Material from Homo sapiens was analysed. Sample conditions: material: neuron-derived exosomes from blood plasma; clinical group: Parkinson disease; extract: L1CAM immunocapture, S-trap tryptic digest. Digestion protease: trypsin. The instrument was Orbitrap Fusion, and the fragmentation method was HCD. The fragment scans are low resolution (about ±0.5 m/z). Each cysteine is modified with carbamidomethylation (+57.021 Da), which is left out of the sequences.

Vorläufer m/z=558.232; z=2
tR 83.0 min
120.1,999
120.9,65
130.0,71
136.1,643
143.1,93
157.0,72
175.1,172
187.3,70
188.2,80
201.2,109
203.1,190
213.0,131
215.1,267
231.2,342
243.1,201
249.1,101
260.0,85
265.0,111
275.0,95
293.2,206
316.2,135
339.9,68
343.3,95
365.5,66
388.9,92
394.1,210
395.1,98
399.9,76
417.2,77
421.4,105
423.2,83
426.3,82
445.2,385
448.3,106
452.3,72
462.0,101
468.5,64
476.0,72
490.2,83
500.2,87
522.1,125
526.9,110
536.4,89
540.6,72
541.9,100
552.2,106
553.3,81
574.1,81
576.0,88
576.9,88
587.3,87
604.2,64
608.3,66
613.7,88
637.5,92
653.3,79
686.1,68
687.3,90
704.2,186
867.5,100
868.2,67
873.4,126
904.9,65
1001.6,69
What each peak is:
m/z 120.1: y1
m/z 249.1: y2
m/z 203.1: b2
m/z 316.2: b3
m/z 445.2: b4
m/z 704.2: b6
m/z 867.5: b7
m/z 231.2: y2-18
m/z 394.1: y3-18
m/z 653.3: y5-18
m/z 687.3: b6-17
m/z 175.1: a2
m/z 417.2: a4
m/z 136.1: immonium Y
Best candidate: SDLEMQYET, firm
Chemical formula: C46H70N10O20S
Calculated monoisotopic mass: 1114.4489 Da
Matched intensity: 44%
Species: Homo sapiens
Order taken from the database: S1-D2, M5-Q6